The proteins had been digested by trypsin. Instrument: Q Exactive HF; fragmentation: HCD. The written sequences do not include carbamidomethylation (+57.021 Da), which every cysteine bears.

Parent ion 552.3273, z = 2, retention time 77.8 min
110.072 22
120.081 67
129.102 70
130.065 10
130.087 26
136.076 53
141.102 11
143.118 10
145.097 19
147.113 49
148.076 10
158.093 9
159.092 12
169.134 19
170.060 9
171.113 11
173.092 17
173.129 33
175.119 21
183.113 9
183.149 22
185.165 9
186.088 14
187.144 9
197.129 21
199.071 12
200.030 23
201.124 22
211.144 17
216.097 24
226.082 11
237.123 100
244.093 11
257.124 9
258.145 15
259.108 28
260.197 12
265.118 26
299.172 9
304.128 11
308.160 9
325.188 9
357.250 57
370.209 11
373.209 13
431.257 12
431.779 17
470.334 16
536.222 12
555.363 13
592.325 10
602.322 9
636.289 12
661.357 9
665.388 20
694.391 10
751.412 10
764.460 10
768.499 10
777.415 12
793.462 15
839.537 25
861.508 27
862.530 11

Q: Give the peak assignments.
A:
y1+ +K 147.113
y2+ +L 260.197
y3+ +P 357.250
y4+ +L 470.334
y7+ +NAI 768.499
y8+ +A 839.537
b2+ +TY 265.118
y1-H2O+ 129.102
y1-NH3+ 130.087
a2+ 237.123
a3+ 308.160
int ANA 257.124
int NAI 299.172
int ANAI 370.209
imm(Y) 136.076

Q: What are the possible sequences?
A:
#1 TYANAILPLK, probability 0.99